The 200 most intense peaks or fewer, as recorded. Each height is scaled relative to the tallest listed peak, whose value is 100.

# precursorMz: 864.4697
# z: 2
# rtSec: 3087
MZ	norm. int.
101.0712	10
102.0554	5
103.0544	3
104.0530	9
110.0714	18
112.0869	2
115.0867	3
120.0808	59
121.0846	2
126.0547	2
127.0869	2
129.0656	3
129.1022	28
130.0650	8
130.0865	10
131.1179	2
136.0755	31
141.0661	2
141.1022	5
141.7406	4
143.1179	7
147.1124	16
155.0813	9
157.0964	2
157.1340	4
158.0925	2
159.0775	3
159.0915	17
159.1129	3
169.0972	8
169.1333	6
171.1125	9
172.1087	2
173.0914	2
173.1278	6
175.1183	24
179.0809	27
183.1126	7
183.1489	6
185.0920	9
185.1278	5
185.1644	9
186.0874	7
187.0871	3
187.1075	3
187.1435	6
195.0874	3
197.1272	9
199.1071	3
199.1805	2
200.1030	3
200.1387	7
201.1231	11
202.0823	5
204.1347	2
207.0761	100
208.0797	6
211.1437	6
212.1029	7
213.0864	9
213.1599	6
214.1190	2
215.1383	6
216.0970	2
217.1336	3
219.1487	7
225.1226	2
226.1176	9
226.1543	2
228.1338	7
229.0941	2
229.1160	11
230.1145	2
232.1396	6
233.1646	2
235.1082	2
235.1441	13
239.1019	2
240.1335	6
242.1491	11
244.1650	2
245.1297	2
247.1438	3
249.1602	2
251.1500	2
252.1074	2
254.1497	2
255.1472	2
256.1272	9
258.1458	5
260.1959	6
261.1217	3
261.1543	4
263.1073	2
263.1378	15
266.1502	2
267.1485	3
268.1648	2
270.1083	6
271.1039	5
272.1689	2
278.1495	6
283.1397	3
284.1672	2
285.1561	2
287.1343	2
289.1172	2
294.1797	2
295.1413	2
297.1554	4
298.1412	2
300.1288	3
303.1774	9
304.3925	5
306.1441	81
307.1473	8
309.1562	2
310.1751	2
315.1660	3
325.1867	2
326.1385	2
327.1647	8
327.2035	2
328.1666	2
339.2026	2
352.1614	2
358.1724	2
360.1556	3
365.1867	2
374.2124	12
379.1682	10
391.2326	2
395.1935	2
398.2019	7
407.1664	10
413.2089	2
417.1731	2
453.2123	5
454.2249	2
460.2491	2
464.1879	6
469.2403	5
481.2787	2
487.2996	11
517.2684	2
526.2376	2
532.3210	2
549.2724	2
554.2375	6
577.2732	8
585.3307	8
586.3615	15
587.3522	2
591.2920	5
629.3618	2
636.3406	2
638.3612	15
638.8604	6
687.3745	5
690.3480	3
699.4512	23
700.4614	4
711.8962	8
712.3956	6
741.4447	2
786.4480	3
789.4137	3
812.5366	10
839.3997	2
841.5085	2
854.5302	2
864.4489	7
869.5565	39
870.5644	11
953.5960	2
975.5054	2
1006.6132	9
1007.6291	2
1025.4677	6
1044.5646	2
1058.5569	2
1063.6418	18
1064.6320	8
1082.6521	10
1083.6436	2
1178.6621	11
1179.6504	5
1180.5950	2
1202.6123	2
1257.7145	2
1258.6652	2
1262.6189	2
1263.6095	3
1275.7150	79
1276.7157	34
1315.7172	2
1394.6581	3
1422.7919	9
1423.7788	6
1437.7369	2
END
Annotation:
175.1183 → y1 +R
232.1396 → y2 +G
303.1774 → y3 +A
374.2124 → y4 +A
487.2996 → y5 +L
586.3615 → y6 +V
699.4512 → y7 +I
812.5366 → y8 +I
869.5565 → y9 +G
1006.6132 → y10 +H
1063.6418 → y11 +G
532.3210 → y11^2
1178.6621 → y12 +D
1275.7150 → y13 +P
638.3612 → y13^2
1422.7919 → y14 +F
711.8962 → y14^2
207.0761 → b1 +(+43.01)-Y
306.1441 → b2 +V
453.2123 → b3 +F
158.0925 → y1-NH3
1257.7145 → y13-H2O
629.3618 → y13-H2O^2
179.0809 → a1
278.1495 → a2
101.0712 → int. AG-CO
129.0656 → int. AG
143.1179 → int. GI-CO
157.1340 → int. LA-CO
171.1125 → int. GI
185.0920 → int. PD-CO
185.1278 → int. LA
185.1644 → int. IV-CO
195.0874 → int. GH
200.1030 → int. AAG
213.0864 → int. PD
213.1599 → int. IV
217.1336 → int. FP-CO
219.1487 → int. VF-CO
245.1297 → int. FP
247.1438 → int. VF
252.1074 → int. GHG
270.1083 → int. PDG
360.1556 → int. FPD
407.1664 → int. PDGH
417.1731 → int. FPDG
464.1879 → int. PDGHG
577.2732 → int. PDGHGI
110.0714 → Imm-H
112.0869 → Imm-R-NH3
120.0808 → Imm-F
136.0755 → Imm-Y
121.0846 → Imm-F M+1
208.0797 → b1 M+1
307.1473 → b2 M+1
638.8604 → y13^2 M+1
712.3956 → y14^2 M+1
870.5644 → y9 M+1
1276.7157 → y13 M+1
Putative peptide: (+43.01)-YVFPDGHGIIVLAAGR
Estimated probability: 90%
PTMs: carbamylation on the N-terminus; Molecular formula: C80H122N22O21; Mass error: +5.4 ppm; Bond coverage: 15 of 15; Observed mass: 1726.925 Da

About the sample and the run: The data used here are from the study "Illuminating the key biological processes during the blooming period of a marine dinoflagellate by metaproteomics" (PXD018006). This sample is of Prorocentrum donghaiense origin. The sample: material: cells (field phytoplankton); setting: coastal sea, dinoflagellate bloom area; extract: tryptic peptides, high-pH reversed-phase fraction. Cleavage enzyme: trypsin. Fragmentation by HCD; spectra measured on Q Exactive HF.